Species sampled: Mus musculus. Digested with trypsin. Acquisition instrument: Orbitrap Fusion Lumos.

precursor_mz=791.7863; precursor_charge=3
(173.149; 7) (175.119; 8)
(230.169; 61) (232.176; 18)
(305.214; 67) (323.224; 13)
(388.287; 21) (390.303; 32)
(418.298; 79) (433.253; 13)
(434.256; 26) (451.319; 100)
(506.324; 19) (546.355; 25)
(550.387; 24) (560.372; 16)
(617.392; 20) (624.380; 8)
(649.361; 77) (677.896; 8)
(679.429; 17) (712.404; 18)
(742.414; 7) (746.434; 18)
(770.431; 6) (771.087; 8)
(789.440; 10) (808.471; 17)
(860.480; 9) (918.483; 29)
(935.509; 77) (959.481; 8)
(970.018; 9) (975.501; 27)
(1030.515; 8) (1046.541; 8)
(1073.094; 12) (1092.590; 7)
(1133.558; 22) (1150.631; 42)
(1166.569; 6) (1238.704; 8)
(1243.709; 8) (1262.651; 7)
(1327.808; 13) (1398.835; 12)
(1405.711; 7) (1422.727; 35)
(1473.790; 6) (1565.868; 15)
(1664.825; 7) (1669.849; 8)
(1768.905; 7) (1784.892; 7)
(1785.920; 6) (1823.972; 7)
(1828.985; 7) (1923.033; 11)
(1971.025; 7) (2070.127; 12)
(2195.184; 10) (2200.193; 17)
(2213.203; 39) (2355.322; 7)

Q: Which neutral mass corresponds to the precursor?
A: Neutral mass: 2372.337 Da; formula: (m/z − 1.00728) × 3.

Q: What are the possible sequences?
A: (+304.21)-LQAENDASK(+304.21)EEVK(+304.21) (99%)

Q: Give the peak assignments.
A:
tag ion 305.214
a1 390.303
b1 418.298
y1 451.319
b2 546.355
y2 550.387
b3 617.392
y3 679.429
b4 746.434
y4 808.471
b5 860.480
y12-NH3++ 970.018
b6 975.501
b7 1046.541
y6 1327.808
y7 1398.835
b9 1565.868
b11 1823.972
b12 1923.033

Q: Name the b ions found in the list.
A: b1, b2, b3, b4, b5, b6, b7, b9, b11 and b12.

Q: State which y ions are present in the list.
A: y1, y2, y3, y4, y6 and y7.

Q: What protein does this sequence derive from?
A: Kinesin-1 heavy chain (Kif5b, Q61768), residues 477 to 489.

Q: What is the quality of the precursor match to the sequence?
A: Calc. m/z 791.7862, error +0.1 ppm.